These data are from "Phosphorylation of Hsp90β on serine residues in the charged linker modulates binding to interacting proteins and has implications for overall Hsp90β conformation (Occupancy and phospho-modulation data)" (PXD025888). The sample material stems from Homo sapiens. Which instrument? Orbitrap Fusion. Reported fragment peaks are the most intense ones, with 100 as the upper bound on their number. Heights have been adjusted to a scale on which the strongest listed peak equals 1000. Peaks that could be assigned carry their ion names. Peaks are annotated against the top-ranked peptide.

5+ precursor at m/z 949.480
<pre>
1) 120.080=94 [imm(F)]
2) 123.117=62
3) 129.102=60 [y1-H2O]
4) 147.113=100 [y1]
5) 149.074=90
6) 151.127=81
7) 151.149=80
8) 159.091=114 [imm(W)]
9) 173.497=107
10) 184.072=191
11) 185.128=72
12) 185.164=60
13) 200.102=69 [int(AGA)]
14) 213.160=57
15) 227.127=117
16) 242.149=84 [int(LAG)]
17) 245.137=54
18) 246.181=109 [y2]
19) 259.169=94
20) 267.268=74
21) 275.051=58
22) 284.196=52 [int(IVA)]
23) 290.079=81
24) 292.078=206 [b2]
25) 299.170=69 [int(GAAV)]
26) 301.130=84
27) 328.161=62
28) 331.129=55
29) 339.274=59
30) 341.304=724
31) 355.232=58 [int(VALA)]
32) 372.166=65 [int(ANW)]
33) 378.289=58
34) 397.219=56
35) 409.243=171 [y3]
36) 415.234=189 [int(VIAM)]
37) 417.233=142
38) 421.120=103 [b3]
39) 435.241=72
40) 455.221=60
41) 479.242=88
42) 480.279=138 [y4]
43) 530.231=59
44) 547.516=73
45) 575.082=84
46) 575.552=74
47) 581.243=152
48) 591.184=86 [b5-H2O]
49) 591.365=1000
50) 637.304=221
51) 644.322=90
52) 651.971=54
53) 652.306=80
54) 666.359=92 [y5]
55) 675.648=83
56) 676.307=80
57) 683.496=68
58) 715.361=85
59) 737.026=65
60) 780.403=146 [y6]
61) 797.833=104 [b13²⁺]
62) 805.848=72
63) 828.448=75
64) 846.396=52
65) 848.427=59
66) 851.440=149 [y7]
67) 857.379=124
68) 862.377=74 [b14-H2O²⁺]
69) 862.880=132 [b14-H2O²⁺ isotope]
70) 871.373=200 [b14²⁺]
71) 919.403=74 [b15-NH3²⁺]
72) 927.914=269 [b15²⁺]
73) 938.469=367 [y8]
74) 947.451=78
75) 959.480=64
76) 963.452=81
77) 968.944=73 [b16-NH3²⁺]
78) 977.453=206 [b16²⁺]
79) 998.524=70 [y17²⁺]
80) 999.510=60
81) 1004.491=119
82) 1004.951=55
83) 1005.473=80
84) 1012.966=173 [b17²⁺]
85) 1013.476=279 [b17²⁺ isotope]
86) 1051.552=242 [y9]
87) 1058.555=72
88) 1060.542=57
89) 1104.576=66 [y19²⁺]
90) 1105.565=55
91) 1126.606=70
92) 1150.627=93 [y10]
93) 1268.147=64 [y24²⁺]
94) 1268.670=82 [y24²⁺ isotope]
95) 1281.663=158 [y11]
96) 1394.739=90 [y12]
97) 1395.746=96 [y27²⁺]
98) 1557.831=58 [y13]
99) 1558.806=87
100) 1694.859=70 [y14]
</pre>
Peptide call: MC[Carbamidomethyl]ESTELNMTFHLFIVALAGAGAAVIAMVHYLMVLSANWAYVK - 99%
Elemental formula: C217H336N52O57S5; Backbone bonds with an ion: 24 of 42; Protein match: Neuronal membrane glycoprotein M6-a (GPM6A, P51674); Location: 201-243; Taxon: Homo sapiens